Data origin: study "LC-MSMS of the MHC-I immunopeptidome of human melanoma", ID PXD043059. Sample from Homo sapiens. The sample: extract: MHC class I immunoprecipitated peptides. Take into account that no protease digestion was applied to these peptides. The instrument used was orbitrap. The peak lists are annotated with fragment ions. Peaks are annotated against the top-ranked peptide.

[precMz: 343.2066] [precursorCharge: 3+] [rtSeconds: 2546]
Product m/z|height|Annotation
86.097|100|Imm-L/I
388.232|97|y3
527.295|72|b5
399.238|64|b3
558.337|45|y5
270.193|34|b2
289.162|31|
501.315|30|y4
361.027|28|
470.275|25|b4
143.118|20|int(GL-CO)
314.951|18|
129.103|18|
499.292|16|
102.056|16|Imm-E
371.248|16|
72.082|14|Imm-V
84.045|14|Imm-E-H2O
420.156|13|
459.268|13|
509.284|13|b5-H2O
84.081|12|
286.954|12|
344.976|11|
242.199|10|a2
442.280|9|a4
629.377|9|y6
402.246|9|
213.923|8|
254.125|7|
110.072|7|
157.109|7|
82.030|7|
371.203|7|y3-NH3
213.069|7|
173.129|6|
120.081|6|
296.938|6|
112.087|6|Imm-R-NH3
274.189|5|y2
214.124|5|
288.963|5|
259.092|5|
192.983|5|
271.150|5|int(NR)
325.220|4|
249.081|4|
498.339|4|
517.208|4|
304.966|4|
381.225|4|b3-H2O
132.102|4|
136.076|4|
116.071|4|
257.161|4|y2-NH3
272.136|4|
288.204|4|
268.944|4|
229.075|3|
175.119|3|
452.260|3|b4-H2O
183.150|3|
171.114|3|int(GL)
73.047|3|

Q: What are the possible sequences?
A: RLEAGLNRV (99%)

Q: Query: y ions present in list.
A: y2, y3, y4, y5 and y6.

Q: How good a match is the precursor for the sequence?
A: The m/z should be 343.2051 in theory, so the error is +4.4 ppm.